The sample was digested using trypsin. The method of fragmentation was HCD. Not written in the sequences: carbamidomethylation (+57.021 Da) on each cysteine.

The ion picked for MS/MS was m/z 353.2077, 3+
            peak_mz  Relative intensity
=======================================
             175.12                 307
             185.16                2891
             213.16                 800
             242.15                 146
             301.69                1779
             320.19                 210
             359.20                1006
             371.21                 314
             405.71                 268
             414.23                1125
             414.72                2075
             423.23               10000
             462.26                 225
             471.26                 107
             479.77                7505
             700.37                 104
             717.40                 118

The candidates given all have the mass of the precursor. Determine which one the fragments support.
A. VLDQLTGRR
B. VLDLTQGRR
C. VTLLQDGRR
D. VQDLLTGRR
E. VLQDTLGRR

Option: E; peptide: VLQDTLGRR.

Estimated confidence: firm, 99%
Marked peaks: {"175.12": "y1", "301.69": "y5 2+", "717.40": "y6", "359.20": "y6 2+", "423.23": "y7 2+", "479.77": "y8 2+", "320.19": "y8 3+", "213.16": "b2", "371.21": "y3-NH3", "700.37": "y6-NH3", "414.23": "y7-H2O 2+", "414.72": "y7-NH3 2+", "471.26": "y8-NH3 2+", "185.16": "a2", "242.15": "internal LQ"}